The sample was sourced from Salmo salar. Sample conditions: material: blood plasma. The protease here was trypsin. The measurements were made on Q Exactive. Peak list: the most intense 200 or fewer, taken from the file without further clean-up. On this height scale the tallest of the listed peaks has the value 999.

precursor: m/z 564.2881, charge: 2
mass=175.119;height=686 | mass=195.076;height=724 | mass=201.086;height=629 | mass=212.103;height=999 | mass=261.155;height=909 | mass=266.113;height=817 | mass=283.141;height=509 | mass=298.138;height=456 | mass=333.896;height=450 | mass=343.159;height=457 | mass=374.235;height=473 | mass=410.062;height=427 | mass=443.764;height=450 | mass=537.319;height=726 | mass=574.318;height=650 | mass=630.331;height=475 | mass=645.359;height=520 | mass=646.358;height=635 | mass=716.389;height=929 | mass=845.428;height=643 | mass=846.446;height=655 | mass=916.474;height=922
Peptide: NPAEAAAEINK
Assignment confidence: very high, 99%
Mods: none
Precursor error: -0.2 ppm
Bond coverage: 7 of 10
Protein's organism: Salmo salar
Precursor neutral mass: 1126.562 Da
Peak annotations: 212.103 -> b2; 716.389 -> y7; 916.474 -> y9; 261.155 -> y2; 266.113 -> b3-NH3; 195.076 -> b2-NH3; 574.318 -> y5; 845.428 -> y8; 201.086 -> int. AE; 645.359 -> y6; 283.141 -> b3; 374.235 -> y3; 343.159 -> int. AEAA; 298.138 -> int. PAE